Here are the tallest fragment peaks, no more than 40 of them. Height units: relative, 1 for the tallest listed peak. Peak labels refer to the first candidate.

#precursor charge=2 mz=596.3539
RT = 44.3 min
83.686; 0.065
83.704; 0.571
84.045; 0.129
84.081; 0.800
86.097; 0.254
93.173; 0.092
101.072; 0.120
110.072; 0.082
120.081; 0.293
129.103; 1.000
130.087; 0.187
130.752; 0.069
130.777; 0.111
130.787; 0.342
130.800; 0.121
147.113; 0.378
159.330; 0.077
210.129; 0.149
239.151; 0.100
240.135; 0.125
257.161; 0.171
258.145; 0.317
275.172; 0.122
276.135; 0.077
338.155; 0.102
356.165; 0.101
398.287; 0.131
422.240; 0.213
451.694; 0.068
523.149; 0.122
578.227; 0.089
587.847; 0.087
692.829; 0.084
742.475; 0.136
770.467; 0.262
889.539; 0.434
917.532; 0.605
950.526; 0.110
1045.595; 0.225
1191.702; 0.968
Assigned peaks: [(147.113, "y1 +K"), (275.172, "y2 +Q"), (422.240, "y3 +F"), (950.526, "y7"), (398.287, "b3 +KLR"), (770.467, "b6 +QPF"), (917.532, "b7 +F"), (1045.595, "b8 +Q"), (129.103, "y1-H2O"), (130.087, "y1-NH3"), (257.161, "y2-H2O"), (258.145, "y2-NH3"), (742.475, "a6"), (889.539, "a7"), (587.847, "parent-NH3++"), (1191.702, "parent"), (84.045, "imm(Q-NH3)"), (84.081, "imm(K-NH3)"), (86.097, "imm(L/I)"), (101.072, "imm(Q)"), (120.081, "imm(F)")]
Putative peptide: KLRQPFFQK (99%)
Molecular formula: C57H90N16O12 | Theoretical neutral mass: 1190.6924 Da | Matched intensity: 73% | Measured neutral mass: 1190.693 Da

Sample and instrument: The sample derives from Homo sapiens. About 98 million thawed leukemic blasts were snap-frozen. MHC class I peptides were immunopurified and analysed by label-free LC-MS/MS on a Q Exactive HF, mostly in two technical replicates per sample. Recorded for this sample: material: leukemic blasts; clinical group: acute myeloid leukemia; extract: MHC class I peptides. Measurement was carried out with no protease digestion. Source instrument: Q Exactive HF.